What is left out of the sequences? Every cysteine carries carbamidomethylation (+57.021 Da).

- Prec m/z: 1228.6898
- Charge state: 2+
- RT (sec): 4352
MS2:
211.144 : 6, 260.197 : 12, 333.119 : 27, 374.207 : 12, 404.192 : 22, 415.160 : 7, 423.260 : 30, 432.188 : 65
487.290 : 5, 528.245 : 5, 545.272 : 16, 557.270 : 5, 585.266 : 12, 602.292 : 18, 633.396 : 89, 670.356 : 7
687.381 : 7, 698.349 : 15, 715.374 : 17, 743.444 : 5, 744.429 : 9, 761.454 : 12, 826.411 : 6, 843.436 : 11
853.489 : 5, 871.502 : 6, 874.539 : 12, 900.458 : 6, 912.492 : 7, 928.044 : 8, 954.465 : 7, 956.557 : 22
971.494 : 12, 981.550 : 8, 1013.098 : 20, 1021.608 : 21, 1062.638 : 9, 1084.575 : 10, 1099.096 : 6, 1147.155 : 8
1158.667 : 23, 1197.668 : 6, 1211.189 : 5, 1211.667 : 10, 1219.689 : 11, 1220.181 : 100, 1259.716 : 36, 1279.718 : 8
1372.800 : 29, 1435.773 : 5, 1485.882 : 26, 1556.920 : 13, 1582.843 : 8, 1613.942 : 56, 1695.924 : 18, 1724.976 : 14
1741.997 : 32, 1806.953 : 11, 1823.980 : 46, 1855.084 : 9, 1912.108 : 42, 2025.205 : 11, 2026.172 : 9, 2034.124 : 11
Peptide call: W[Dioxidation]NVLGLQGALLTHFLQPIYLK (confidence 0.90)
Elemental formula: C118H182N28O29
Calculated monoisotopic mass: 2455.3628 Da
Mass error: +0.9 ppm
Explained intensity: 94%
Bonds covered: 17 of 20
Organism: Homo sapiens
Observed mass: 2455.365 Da
Residues the ladder does not order: W1-N2, P17-I18, L20-K21
Fragment matches:
260.197	y2
423.260	y3
633.396	y5
761.454	y6
874.539	y7
1021.608	y8
1158.667	y9
1259.716	y10
1372.800	y11
1485.882	y12
743.444	y12^2+
1556.920	y13
1613.942	y14
1741.997	y15
871.502	y15^2+
1855.084	y16
928.044	y16^2+
1912.108	y17
956.557	y17^2+
2025.205	y18
1013.098	y18^2+
1062.638	y19^2+
333.119	b2
432.188	b3
545.272	b4
602.292	b5
715.374	b6
843.436	b7
900.458	b8
971.494	b9
1084.575	b10
1197.668	b11
1435.773	b13
1582.843	b14
1695.924	b15
1823.980	b16
912.492	b16^2+
2034.124	b18
1099.096	b19^2+
744.429	y6-17
1724.976	y15-17
415.160	b3-17
528.245	b4-17
585.266	b5-17
698.349	b6-17
826.411	b7-17
954.465	b9-17
1806.953	b16-17
404.192	a3
687.381	a6
1219.689	precursor-18^2+
1220.181	precursor-17^2+
211.144	int(PI)
374.207	int(PIY)
487.290	int(PIYL)

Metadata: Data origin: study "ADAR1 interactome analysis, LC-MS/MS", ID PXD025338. The material is from Homo sapiens. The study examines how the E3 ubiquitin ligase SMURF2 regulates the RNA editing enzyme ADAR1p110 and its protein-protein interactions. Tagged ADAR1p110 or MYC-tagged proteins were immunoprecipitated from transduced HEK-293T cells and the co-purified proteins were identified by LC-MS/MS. Protein digestion was performed with trypsin. For these measurements the instrument was Q Exactive and fragmentation was done by HCD.